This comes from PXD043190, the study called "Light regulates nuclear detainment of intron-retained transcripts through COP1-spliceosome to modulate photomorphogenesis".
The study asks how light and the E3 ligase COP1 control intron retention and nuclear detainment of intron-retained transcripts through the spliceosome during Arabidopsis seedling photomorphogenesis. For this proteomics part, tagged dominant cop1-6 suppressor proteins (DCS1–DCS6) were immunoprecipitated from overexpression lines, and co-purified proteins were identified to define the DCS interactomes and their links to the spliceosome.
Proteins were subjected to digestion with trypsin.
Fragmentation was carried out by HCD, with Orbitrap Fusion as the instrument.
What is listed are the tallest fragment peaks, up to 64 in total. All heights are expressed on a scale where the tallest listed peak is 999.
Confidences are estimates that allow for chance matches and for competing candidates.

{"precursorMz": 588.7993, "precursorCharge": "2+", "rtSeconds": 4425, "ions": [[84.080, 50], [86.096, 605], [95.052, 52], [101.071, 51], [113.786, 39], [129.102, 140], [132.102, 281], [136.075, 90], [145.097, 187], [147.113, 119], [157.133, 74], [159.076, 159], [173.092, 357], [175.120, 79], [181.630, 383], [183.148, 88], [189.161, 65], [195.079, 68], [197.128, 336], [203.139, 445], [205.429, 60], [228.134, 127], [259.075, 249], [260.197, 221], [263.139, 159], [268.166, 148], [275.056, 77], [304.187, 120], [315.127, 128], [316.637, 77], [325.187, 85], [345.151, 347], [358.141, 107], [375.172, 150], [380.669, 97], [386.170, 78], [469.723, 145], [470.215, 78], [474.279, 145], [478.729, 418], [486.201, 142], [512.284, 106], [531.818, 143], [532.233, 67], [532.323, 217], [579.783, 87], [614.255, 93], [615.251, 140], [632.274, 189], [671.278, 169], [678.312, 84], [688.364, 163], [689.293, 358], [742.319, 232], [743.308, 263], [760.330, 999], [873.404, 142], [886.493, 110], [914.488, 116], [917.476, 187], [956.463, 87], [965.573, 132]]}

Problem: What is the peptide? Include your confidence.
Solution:
#1 QM[Oxidation]VQEGALTAL - 99%

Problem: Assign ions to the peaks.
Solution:
  760.330 b(7)
  86.096 immonium L/I
  203.139 y(2)
  689.293 b(6)
  173.092 TA internal
  132.102 y(1)
  743.308 b(7)-NH3
  259.075 b(2)-NH3
  742.319 b(7)-H2O
  632.274 b(5)
  145.097 TA-CO internal
  671.278 b(6)-H2O
  375.172 b(3)
  873.404 b(8)
  486.201 b(4)-NH3
  615.251 b(5)-NH3
  228.134 VQ internal
  304.187 y(3)
  358.141 b(3)-NH3
  614.255 b(5)-H2O
  956.463 b(9)-H2O
  386.170 QEGA internal
  101.071 a(1)

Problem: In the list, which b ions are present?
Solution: b3, b5, b6, b7 and b8.